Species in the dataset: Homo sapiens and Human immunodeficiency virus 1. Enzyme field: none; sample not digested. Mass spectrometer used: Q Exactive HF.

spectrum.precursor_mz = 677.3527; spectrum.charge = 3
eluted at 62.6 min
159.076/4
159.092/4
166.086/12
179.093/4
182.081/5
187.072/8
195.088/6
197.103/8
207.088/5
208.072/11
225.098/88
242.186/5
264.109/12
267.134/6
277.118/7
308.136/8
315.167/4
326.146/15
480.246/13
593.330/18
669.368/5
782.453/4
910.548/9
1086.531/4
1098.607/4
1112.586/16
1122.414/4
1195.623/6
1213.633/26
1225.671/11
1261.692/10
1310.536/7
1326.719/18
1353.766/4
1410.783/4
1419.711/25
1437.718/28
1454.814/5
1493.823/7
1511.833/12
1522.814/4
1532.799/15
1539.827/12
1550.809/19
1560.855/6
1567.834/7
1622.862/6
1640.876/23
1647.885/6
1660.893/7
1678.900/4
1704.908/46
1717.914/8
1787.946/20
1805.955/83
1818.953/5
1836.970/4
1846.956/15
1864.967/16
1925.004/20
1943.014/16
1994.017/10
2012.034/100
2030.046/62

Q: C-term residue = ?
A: Phenylalanine, F.

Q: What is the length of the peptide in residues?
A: It has 18 residues.

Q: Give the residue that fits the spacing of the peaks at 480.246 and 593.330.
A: The match is leucine or isoleucine (L/I): gap 113.084, residue mass 113.084.

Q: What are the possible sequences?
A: {"SHTGSWIGLRNLDLKGEF": 0.99}

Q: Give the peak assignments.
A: 159.076 int TG, 159.092 immonium W, 166.086 y1, 187.072 int GE, 197.103 a2, 207.088 b2-18, 225.098 b2, 242.186 int LK, 277.118 y2-18, 308.136 b3-18, 315.167 int KGE, 326.146 b3, 480.246 y4, 593.330 y5, 1261.692 y11, 1419.711 b13-18, 1437.718 b13, 1522.814 a14, 1532.799 b14-18, 1550.809 b14, 1560.855 y13, 1647.885 y14, 1660.893 b15-18, 1678.900 b15, 1704.908 y15, 1717.914 b16-18, 1787.946 y16-18, 1805.955 y16, 1836.970 a17, 1846.956 b17-18, 1864.967 b17, 1925.004 y17-18, 1943.014 y17, 2030.046 parent

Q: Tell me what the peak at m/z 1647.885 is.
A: That peak, m/z 1647.885, is y14: the last 14 residues (SWIGLRNLDLKGEF), charge 1+.

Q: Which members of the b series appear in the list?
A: b2, b3, b13, b14, b15 and b17.

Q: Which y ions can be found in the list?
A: y1, y4, y5, y11, y13, y14, y15, y16 and y17.

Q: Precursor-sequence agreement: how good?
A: The error is -0.9 ppm relative to the theoretical m/z of 677.3533.